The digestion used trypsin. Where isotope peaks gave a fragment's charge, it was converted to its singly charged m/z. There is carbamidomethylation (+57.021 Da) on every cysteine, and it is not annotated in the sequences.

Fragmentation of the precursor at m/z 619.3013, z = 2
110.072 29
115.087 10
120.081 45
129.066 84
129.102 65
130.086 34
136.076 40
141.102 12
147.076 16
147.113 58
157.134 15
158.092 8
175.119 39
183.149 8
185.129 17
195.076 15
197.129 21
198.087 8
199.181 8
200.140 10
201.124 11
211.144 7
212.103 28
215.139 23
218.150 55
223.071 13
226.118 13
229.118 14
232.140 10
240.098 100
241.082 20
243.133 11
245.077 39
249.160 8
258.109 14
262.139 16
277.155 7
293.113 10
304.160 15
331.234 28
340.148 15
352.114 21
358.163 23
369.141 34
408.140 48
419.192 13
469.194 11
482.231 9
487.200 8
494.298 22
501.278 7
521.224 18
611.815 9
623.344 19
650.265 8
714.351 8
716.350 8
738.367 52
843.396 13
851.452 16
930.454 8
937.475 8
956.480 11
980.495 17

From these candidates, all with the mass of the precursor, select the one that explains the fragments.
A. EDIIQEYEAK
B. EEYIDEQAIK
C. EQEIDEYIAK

Which one? C, EQEIDEYIAK. The counts of b and y ions that match are 4 for A, 3 for B and 9 for C.

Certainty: very strong, 99%
Identified fragments:
| m/z | ion |
|---|---|
| 129.102 | y1-H2O |
| 130.086 | y1-NH3 |
| 136.076 | imm(Y) |
| 147.113 | y1 |
| 200.140 | y2-H2O |
| 201.124 | y2-NH3 |
| 218.150 | y2 |
| 240.098 | b2-H2O |
| 241.082 | b2-NH3 |
| 258.109 | b2 |
| 331.234 | y3 |
| 340.148 | internal EID-H2O |
| 358.163 | internal EID |
| 369.141 | b3-H2O |
| 408.140 | internal DEY |
| 487.200 | internal EIDE |
| 494.298 | y4 |
| 521.224 | internal IDEY |
| 623.344 | y5 |
| 738.367 | y6 |
| 851.452 | y7 |
| 980.495 | y8 |